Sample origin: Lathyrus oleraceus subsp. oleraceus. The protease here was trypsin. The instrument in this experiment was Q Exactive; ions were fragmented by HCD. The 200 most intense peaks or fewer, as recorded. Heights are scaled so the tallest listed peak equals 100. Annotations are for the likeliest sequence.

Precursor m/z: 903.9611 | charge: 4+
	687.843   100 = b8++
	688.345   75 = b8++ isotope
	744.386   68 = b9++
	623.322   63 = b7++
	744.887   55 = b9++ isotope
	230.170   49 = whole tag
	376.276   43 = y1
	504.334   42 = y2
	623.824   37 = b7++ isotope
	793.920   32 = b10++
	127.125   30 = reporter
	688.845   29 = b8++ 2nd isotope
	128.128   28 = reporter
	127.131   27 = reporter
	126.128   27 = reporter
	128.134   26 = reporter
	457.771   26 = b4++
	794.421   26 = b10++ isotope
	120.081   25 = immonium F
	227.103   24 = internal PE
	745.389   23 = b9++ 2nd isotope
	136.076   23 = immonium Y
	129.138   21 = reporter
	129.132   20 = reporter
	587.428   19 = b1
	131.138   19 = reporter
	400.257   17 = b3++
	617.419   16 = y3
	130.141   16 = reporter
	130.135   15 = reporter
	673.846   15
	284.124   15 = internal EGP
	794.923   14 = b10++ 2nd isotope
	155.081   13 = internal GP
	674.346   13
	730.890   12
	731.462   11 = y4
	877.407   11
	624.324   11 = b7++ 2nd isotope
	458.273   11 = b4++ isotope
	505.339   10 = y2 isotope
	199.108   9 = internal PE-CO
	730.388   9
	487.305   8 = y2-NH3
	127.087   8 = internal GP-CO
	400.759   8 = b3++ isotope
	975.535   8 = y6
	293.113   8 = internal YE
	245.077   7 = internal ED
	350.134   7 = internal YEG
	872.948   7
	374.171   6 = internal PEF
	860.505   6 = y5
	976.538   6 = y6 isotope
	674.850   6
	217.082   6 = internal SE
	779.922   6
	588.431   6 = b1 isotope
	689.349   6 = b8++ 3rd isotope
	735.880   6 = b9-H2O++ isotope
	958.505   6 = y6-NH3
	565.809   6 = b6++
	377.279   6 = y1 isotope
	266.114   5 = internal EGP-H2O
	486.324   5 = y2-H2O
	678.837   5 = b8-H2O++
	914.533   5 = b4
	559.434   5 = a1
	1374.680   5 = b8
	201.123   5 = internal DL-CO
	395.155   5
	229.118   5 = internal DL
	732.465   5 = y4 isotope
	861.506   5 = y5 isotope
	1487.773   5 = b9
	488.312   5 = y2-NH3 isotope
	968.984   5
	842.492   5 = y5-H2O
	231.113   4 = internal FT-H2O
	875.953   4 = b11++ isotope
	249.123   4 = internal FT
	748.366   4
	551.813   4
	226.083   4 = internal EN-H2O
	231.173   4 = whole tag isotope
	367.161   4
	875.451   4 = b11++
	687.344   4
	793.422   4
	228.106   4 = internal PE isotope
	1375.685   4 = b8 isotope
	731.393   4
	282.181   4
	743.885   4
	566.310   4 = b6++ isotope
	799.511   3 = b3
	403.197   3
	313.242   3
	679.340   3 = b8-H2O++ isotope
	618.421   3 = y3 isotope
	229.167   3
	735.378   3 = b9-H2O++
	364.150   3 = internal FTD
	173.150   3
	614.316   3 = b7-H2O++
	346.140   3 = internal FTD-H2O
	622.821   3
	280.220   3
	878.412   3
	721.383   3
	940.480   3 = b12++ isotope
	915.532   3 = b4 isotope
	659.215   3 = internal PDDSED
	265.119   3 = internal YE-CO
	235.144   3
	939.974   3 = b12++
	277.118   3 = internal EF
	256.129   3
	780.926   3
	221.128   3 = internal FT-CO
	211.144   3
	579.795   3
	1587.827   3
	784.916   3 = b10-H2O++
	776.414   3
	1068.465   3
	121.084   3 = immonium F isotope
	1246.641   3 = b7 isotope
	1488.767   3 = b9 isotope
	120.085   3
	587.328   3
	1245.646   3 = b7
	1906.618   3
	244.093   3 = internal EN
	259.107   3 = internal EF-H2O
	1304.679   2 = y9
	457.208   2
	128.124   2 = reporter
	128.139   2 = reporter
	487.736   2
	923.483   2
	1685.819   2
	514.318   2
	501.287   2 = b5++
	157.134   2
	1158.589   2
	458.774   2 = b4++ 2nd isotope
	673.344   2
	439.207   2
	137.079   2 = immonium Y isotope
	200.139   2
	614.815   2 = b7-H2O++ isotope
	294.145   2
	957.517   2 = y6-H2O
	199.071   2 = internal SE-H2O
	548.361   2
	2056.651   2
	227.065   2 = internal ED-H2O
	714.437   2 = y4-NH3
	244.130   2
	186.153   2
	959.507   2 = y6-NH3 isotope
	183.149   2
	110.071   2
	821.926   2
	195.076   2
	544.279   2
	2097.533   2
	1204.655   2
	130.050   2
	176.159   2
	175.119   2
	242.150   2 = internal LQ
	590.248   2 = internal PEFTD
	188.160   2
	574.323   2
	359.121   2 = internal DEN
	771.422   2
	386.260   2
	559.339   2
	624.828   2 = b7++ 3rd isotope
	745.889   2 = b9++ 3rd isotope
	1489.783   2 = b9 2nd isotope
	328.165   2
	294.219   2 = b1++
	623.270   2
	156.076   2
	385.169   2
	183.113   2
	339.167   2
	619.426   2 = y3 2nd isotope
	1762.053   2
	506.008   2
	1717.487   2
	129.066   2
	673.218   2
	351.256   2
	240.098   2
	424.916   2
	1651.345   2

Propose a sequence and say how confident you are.
#1 (+229.16)-K(+229.16)PDDSEDELVYEGPEFTDLDENLQK(+229.16) [99%]

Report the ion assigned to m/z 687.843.
The peak at m/z 687.843 belongs to b8++, i.e. the first 8 residues (KPDDSEDE), charge 2+.

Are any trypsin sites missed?
There are none.

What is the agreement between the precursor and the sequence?
The theoretical value, m/z 903.9567, yields a relative error of +4.9 ppm.